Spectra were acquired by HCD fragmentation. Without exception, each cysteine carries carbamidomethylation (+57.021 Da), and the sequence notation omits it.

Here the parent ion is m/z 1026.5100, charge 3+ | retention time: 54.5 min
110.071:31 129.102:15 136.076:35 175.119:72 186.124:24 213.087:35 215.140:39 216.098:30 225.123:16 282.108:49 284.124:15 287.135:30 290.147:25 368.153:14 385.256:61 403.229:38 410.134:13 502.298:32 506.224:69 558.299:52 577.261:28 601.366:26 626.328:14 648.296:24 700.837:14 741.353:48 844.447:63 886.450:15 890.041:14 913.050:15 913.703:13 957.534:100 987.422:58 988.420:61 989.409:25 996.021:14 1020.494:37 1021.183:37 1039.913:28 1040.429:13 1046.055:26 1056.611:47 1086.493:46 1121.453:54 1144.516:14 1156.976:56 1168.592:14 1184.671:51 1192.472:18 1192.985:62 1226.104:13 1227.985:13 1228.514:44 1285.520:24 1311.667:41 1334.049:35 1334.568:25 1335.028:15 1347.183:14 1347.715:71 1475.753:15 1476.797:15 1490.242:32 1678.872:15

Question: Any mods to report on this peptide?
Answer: Yes, it carries acetylation on the N-terminus.

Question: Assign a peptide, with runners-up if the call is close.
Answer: (+42.01)-GSQAAGLDMDVGKQAMQYQVLNEVVIDR
Reliability: probable, 90%

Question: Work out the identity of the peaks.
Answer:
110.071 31 n/a
129.102 15 n/a
136.076 35 immonium Y
175.119 72 y1
186.124 24 n/a
213.087 35 n/a
215.140 39 n/a
216.098 30 n/a
225.123 16 n/a
282.108 49 n/a
284.124 15 n/a
287.135 30 a3
290.147 25 y2
368.153 14 b4-H2O
385.256 61 n/a
403.229 38 y3
410.134 13 n/a
502.298 32 y4
506.224 69 n/a
558.299 52 n/a
577.261 28 n/a
601.366 26 y5
626.328 14 n/a
648.296 24 n/a
700.837 14 b14++
741.353 48 n/a
844.447 63 y7
886.450 15 n/a
890.041 14 n/a
913.050 15 n/a
913.703 13 n/a
957.534 100 y8
987.422 58 n/a
988.420 61 b10
989.409 25 n/a
996.021 14 y17++
1020.494 37 parent-H2O+++
1021.183 37 n/a
1039.913 28 n/a
1040.429 13 n/a
1046.055 26 n/a
1056.611 47 y9
1086.493 46 n/a
1121.453 54 n/a
1144.516 14 n/a
1156.976 56 n/a
1168.592 14 y20++
1184.671 51 y10
1192.472 18 n/a
1192.985 62 n/a
1226.104 13 y21++
1227.985 13 n/a
1228.514 44 n/a
1285.520 24 n/a
1311.667 41 n/a
1334.049 35 n/a
1334.568 25 n/a
1335.028 15 n/a
1347.183 14 n/a
1347.715 71 y11
1475.753 15 n/a
1476.797 15 n/a
1490.242 32 n/a
1678.872 15 n/a

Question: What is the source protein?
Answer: NAD kinase (NADK, O95544), residues 263 to 290.

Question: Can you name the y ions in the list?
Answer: y1, y2, y3, y4, y5, y7, y8, y9, y10, y11, y17, y20 and y21.

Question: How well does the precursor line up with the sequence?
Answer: Calculation gives m/z 1026.5059, hence an error of +4.0 ppm.